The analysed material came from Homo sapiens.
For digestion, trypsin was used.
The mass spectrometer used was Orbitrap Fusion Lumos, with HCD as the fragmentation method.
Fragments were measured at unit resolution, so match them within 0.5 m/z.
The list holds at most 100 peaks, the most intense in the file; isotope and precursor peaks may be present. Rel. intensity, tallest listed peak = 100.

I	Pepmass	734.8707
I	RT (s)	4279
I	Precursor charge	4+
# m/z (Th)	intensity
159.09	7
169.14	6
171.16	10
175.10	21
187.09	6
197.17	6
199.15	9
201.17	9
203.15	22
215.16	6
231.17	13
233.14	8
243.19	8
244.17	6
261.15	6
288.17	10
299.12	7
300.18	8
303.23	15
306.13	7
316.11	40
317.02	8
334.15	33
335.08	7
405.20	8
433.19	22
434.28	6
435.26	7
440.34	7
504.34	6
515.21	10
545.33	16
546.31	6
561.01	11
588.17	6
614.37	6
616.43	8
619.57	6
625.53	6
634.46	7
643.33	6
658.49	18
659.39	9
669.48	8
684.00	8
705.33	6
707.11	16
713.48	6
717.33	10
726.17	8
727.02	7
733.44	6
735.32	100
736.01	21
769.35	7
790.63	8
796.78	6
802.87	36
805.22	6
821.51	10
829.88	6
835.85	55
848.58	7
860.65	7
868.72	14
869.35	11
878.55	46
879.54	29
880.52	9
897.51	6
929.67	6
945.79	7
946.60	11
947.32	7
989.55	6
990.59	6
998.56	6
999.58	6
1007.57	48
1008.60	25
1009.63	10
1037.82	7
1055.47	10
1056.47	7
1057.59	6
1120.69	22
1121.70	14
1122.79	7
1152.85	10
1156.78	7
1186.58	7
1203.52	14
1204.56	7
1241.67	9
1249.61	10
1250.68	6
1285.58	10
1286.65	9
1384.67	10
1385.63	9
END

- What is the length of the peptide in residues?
  Residues: 26.

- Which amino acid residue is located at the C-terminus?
  Arginine, R.

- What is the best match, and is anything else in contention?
  DSMVVTWARPVDDGGTEIEGYILEKR
Confidence in the match: high, 99%
Alternative assignments: none found

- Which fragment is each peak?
  - 159.09: imm. W
- 175.10: y1+
- 203.15: b2+
- 303.23: y2+
- 306.13: a3+
- 316.11: b3-H2O+
- 334.15: b3+
- 405.20: a4+
- 433.19: b4+
- 434.28: b4+ isotope
- 545.33: y4+
- 546.31: y4+ isotope
- 561.01: y9++
- 658.49: y5+
- 659.39: y5+ isotope
- 790.63: y14++
- 802.87: y21+++
- 821.51: y6+
- 878.55: y7+
- 879.54: y7+ isotope
- 897.51: y16++
- 989.55: y8-H2O+
- 1007.57: y8+
- 1008.60: y8+ isotope
- 1120.69: y9+
- 1121.70: y9+ isotope
- 1152.85: y20++
- 1249.61: y10+
- 1250.68: y10+ isotope

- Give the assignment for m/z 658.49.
  mz=658.49; ion=y5+; description=the last 5 residues (ILEKR), charge 1+

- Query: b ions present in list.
  b2, b3 and b4.